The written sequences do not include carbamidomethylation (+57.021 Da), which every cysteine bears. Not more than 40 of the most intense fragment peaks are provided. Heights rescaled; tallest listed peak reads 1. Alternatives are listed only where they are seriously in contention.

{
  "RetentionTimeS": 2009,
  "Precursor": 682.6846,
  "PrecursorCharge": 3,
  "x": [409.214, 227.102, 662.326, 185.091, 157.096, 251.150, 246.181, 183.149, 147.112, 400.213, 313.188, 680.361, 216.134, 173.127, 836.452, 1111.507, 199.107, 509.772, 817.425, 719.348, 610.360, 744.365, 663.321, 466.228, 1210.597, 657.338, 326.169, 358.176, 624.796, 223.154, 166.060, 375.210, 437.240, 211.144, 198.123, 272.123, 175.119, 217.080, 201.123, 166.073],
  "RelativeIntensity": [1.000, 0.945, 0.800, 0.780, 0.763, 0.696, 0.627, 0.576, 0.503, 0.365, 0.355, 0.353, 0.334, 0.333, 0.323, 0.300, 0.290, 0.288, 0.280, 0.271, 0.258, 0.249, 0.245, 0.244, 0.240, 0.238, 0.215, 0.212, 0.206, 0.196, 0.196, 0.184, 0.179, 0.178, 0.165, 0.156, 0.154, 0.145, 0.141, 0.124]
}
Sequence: SPSKPLPEVTDEYKNDVK
Est. probability: 0.90
Modifications: none
Elemental formula: C90H144N22O32
Theoretical neutral mass: 2045.0317 Da
Cleavages seen: 8 of 17
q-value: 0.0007
Source protein: Lupus La protein (SSB, P05455)
Position in protein: 92-109
Neutral mass: 2045.032 Da
Residues the ladder does not order: S1-P2, P5-L6, P7-E8, T10-D16
Identified fragments:
147.112 → y1
157.096 → a2
185.091 → b2
246.181 → y2
272.123 → b3
313.188 → int PSK
326.169 → int PEV
400.213 → b4
437.240 → int PLPE
509.772 → b10-H2O^2
610.360 → b6
836.452 → b8
1111.507 → y9
1210.597 → y10

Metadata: Sample from Homo sapiens. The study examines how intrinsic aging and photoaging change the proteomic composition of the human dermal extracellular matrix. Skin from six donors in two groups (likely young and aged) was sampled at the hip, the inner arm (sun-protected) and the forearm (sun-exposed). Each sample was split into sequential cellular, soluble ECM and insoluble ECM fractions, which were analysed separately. Sample conditions: material: skin, inner arm (sun-protected); extract: cellular fraction (NaCl/CHAPS). The digestion used trypsin. The mass spectrometer was LTQ Orbitrap Velos.